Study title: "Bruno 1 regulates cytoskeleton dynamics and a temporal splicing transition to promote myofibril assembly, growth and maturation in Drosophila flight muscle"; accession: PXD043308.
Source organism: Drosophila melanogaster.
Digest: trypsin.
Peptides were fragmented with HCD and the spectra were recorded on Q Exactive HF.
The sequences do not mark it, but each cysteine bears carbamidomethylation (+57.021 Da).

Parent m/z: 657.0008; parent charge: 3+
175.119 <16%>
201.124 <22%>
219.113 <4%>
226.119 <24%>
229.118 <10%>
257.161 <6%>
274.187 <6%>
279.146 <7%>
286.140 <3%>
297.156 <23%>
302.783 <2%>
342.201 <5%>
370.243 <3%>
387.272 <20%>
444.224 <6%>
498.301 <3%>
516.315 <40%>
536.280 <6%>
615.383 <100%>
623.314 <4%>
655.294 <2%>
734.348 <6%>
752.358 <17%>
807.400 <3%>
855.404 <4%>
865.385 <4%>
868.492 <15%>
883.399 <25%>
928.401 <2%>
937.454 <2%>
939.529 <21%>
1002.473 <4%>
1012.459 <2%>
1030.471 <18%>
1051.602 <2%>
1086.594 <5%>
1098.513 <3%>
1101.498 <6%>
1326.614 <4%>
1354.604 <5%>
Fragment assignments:
175.119	y1
201.124	a2
219.113	int(FA)
229.118	b2
257.161	y2-NH3
274.187	y2
286.140	b3
342.201	int(VEL)
370.243	y3-NH3
387.272	y3
498.301	y4-H2O
516.315	y4
536.280	b5
615.383	y5
623.314	b6
734.348	b7-H2O
752.358	b7
855.404	a8
865.385	b8-H2O
868.492	y8
883.399	b8
939.529	y9
1002.473	a9
1012.459	b9-H2O
1030.471	b9
1086.594	y10
1101.498	b10
1326.614	a13
1354.604	b13
Proposed sequence: DLGIHSEMFAN(-17.03)GVVELVR
Probability: 70%
Observed mass: 1967.981 Da